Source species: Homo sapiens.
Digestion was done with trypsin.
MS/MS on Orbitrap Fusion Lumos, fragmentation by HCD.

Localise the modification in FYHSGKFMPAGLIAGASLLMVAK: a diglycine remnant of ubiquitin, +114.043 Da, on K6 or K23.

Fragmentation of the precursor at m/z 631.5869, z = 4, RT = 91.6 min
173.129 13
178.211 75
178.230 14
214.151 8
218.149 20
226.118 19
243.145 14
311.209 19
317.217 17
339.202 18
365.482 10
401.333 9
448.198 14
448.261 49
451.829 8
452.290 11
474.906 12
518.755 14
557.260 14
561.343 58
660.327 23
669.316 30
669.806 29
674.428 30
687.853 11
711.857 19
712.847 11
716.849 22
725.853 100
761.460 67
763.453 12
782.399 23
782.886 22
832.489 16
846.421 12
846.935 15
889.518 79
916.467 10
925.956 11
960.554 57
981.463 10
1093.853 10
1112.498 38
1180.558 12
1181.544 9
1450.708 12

The modified site is K6, giving FYHSGK[GG]FMPAGLIAGASLLMVAK. Ion(s) b12^2+ at 725.853, y7 at 761.460 and y9 at 889.518: match for K6, no match for K23.

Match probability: 99%
Ion assignments:
m/z 218.149: y2
m/z 226.118: int. PAG
m/z 317.217: y3
m/z 339.202: int. PAGL
m/z 448.198: b3
m/z 448.261: y4
m/z 452.290: int. PAGLI
m/z 561.343: y5
m/z 669.316: b11^2+
m/z 674.428: y6
m/z 716.849: b12-H2O^2+
m/z 725.853: b12^2+
m/z 761.460: y7
m/z 782.399: b13^2+
m/z 832.489: y8
m/z 846.421: b15^2+
m/z 889.518: y9
m/z 960.554: y10
m/z 981.463: b7
m/z 1112.498: b8
m/z 1450.708: b12